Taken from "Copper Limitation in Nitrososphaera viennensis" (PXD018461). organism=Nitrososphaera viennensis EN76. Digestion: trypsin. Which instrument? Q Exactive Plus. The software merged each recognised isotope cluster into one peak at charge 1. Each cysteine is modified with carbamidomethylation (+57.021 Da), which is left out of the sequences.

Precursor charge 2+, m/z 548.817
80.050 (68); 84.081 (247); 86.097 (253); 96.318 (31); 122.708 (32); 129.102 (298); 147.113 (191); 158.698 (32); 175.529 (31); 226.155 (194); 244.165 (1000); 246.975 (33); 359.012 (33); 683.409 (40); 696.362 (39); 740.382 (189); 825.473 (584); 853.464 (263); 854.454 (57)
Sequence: ARWPAGTIPK
Confidence in the match: strong
Mods: none
Formula: C51H81N15O12
Monoisotopic mass: 1095.6189 Da
Matched intensity: 90%
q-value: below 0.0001
Protein: PUA domain containing protein (NVIE_005300, A0A060HMC6)
Species: Nitrososphaera viennensis
Order not fixed by the main ion series: A1-W3, P4-T7
Identified fragments: immonium K-NH3 at 84.081, immonium L/I at 86.097, y1-H2O at 129.102, y1 at 147.113, y2-H2O at 226.155, y2 at 244.165, y7 at 683.409, b7 at 740.382, a8 at 825.473, b8 at 853.464